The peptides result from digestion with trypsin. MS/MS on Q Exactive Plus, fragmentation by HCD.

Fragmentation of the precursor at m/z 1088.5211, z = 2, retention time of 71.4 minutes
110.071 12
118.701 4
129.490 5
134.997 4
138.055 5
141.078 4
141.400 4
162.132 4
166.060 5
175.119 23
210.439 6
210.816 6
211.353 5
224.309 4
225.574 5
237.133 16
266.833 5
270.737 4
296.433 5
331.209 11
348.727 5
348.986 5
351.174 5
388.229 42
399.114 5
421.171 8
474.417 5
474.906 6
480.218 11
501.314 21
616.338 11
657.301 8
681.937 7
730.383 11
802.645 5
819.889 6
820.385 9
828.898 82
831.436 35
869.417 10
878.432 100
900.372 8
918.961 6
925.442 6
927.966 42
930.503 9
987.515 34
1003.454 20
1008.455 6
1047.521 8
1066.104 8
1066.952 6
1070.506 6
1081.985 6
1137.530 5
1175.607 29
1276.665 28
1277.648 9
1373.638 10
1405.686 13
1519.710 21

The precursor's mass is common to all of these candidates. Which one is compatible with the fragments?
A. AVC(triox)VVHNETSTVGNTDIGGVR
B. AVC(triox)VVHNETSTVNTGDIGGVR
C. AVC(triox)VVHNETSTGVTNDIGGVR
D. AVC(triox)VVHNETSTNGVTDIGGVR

Option C: AVC(triox)VVHNETSTGVTNDIGGVR. Ion matches (b and y): 18 for A, 17 for B, 20 for C and 17 for D.

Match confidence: good
Fragment ions: {"878.432": "y17^2+", "828.898": "y16^2+", "927.966": "y18^2+", "388.229": "y4", "831.436": "y8", "987.515": "y10", "1175.607": "y12", "1276.665": "y13", "175.119": "y1", "501.314": "y5", "1519.710": "y15", "1003.454": "y19^2+", "237.133": "int VH", "1405.686": "y14", "110.071": "immonium H", "616.338": "y6", "480.218": "int VHNE", "331.209": "y3", "730.383": "y7", "869.417": "y17-18^2+", "930.503": "y9", "820.385": "y16-17^2+", "900.372": "b8", "657.301": "b6", "421.171": "b4", "819.889": "y16-18^2+", "918.961": "y18-18^2+", "351.174": "int VHN"}